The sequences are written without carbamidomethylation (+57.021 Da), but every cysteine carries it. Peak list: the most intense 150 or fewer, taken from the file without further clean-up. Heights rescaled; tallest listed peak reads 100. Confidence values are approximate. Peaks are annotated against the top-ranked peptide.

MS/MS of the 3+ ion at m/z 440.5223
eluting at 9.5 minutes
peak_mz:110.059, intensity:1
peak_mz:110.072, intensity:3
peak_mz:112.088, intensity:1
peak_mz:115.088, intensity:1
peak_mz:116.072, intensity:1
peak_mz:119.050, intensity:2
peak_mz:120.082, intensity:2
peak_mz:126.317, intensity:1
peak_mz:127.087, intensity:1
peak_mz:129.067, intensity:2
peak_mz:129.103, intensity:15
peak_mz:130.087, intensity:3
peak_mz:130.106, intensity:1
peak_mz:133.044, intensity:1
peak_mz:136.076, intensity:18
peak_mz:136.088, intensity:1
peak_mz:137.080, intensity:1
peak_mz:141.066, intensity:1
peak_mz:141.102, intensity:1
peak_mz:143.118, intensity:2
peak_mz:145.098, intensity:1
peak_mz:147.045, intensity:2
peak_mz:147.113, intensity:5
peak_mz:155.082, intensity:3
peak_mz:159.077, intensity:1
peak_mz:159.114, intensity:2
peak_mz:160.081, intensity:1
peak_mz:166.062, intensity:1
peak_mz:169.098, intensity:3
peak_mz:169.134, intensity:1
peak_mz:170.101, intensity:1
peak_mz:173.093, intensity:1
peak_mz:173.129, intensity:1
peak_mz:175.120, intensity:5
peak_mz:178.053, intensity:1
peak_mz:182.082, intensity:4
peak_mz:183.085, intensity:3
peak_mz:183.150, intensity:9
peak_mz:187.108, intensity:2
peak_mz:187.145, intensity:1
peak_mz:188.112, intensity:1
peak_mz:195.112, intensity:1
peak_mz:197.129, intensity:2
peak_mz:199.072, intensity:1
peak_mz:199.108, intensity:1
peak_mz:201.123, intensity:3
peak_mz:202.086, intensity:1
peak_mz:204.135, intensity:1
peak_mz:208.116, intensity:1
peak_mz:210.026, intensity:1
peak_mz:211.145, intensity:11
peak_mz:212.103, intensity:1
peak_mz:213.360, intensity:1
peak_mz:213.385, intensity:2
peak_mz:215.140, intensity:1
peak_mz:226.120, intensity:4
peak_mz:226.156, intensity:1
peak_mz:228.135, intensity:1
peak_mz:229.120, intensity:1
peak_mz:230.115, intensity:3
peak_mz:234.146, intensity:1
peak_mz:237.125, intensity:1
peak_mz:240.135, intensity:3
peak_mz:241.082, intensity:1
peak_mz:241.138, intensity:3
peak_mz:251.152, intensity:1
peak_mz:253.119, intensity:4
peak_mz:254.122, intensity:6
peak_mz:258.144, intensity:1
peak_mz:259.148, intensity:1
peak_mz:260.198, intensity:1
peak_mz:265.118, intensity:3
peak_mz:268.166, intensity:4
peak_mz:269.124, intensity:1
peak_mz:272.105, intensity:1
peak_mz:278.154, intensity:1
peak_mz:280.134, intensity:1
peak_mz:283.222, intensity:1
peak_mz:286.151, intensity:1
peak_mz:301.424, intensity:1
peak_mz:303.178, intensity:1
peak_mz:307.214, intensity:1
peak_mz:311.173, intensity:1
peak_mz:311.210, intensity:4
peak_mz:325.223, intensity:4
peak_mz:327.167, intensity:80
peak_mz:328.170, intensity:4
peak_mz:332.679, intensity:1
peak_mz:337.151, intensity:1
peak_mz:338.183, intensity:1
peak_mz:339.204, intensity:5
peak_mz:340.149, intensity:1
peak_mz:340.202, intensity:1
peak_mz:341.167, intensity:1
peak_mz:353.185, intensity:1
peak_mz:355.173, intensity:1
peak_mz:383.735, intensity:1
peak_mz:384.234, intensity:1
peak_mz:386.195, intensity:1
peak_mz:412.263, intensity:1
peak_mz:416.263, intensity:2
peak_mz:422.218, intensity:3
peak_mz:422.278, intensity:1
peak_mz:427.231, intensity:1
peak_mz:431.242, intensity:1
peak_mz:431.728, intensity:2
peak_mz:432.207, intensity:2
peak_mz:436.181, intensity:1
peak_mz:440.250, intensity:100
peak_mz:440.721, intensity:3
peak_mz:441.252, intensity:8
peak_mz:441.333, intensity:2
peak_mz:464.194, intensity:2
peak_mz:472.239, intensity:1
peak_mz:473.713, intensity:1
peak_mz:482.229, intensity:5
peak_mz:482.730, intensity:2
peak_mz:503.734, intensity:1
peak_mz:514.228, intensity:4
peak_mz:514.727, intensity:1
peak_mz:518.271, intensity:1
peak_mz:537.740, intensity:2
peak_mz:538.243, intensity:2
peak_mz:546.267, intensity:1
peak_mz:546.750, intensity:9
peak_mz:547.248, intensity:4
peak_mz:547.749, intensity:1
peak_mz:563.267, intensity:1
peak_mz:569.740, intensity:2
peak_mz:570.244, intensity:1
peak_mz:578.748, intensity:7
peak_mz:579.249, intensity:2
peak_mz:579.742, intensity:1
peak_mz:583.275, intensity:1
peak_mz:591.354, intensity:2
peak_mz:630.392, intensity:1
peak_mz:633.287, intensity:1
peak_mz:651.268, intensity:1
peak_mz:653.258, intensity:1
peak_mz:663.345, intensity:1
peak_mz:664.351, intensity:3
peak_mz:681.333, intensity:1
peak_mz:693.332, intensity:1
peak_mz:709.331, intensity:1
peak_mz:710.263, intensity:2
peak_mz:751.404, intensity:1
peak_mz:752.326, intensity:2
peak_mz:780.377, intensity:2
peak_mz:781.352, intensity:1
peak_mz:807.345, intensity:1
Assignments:
  175.120 y1 +R
  464.194 y3 +CE
  436.181 y6(2+) +PYM[Oxidation]
  514.228 y7(2+) +R
  578.748 y8(2+) +E
  546.267 b4
  709.331 b5 +Y
  355.173 b5(2+)
  286.151 y2-H2O
  807.345 y6-CH4SO
  482.229 y7-CH4SO(2+)
  546.750 y8-CH4SO(2+)
  569.740 y8-H2O(2+)
  265.118 a2
  518.271 a4
  681.333 a5
  112.088 R-NH3 immonium
  133.044 C(cam) immonium
  136.076 Y immonium
  137.080 Y immonium 13C
  482.730 y7-CH4SO(2+) 13C
  514.727 y7(2+) 13C
  547.248 y8-CH4SO(2+) 13C
  547.749 y8-CH4SO(2+) 13C2
  570.244 y8-H2O(2+) 13C
  579.249 y8(2+) 13C
First choice: YERPYM[Oxidation]CER [0.90]
Mods: oxidation on M6; Molecular formula: C55H82N16O18S2; Share of listed intensity explained: 16%; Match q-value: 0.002; Protein match: C-type mannose receptor 2 isoform X1 (LOC100537272, A0AC58IBQ2); Protein's organism: Danio rerio; Observed mass: 1318.545 Da; Stretches of unproven order: C7-E8

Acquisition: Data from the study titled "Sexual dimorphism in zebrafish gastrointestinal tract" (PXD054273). This sample is of Danio rerio origin. Sample conditions: material: gastrointestinal tract. The protein sample was treated with trypsin for digestion. Fragmentation: HCD; instrument: Q Exactive HF.